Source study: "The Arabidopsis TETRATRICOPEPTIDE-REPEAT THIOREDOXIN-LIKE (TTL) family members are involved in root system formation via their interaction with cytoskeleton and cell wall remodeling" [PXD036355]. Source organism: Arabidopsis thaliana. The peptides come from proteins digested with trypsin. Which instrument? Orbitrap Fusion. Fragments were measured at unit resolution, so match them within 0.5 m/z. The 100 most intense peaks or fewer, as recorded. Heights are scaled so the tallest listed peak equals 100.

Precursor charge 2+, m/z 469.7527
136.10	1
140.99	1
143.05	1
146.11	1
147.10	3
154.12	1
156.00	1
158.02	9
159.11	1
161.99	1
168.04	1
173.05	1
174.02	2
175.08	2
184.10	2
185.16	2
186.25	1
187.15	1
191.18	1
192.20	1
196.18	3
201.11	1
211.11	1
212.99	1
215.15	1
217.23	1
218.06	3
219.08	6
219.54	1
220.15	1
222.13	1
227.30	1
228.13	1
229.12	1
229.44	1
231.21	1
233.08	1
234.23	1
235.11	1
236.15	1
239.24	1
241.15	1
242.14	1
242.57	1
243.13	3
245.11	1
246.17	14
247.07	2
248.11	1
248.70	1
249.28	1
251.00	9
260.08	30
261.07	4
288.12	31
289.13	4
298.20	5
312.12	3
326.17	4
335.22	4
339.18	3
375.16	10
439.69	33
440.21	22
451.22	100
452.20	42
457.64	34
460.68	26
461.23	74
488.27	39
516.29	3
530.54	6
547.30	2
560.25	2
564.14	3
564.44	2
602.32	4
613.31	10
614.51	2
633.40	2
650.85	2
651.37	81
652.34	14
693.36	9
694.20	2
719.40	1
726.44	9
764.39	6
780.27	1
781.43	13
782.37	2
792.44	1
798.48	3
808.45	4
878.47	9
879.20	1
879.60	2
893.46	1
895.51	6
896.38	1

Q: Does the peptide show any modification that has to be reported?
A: Yes, it has an acetaldehyde adduct on the N-terminus.

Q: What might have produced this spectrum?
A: [Delta:H(2)C(2)]-NFYIEVK
Conf.: 0.90

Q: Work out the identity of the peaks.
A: 451.22 -> b3; 651.37 -> y5; 461.23 -> parent-H2O 2+; 452.20 -> b3 isotope; 488.27 -> y4; 288.12 -> b2; 260.08 -> a2; 246.17 -> y2; 652.34 -> y5 isotope; 781.43 -> y6-NH3; 375.16 -> y3; 693.36 -> b5; 764.39 -> a6; 326.17 -> y5 2+; 798.48 -> y6; 564.14 -> b4; 147.10 -> y1; 782.37 -> y6-NH3 isotope; 633.40 -> y5-H2O; 547.30 -> b4-NH3; 694.20 -> b5 isotope

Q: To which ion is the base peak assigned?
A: The m/z 451.22 peak is b3, meaning the first 3 residues (NFY), charge 1+.